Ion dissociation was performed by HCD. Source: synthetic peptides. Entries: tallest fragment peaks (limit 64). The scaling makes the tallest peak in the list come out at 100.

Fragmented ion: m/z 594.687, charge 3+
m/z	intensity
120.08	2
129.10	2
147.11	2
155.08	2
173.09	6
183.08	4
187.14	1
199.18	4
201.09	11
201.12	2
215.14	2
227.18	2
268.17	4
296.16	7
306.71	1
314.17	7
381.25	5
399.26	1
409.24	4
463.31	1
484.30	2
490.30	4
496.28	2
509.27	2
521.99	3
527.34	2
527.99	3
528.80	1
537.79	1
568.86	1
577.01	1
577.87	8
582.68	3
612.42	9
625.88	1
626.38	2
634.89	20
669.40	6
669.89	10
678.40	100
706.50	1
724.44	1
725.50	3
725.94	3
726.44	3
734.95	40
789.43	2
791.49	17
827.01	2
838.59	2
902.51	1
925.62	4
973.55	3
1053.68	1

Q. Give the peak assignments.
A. 147.11 y_1 | 612.42 y_5 | 306.71 y_5^2+ | 725.50 y_6 | 838.59 y_7 | 925.62 y_8 | 463.31 y_8^2+ | 1053.68 y_9 | 527.34 y_9^2+ | 577.87 y_10^2+ | 634.89 y_11^2+ | 678.40 y_12^2+ | 734.95 y_13^2+ | 490.30 y_13^3+ | 791.49 y_14^2+ | 527.99 y_14^3+ | 827.01 y_15^2+ | 201.09 b_2 | 314.17 b_3 | 129.10 y_1-H2O | 568.86 y_10-H2O^2+ | 625.88 y_11-H2O^2+ | 626.38 y_11-NH3^2+ | 669.40 y_12-H2O^2+ | 669.89 y_12-NH3^2+ | 725.94 y_13-H2O^2+ | 726.44 y_13-NH3^2+ | 183.08 b_2-H2O | 296.16 b_3-H2O | 409.24 b_4-H2O | 496.28 b_5-H2O | 173.09 a_2 | 199.18 internal LL-CO | 201.12 internal LS | 227.18 internal LL

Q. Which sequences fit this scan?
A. EALLSNTQSLLPRIVK
Confidence: very high
Next best: none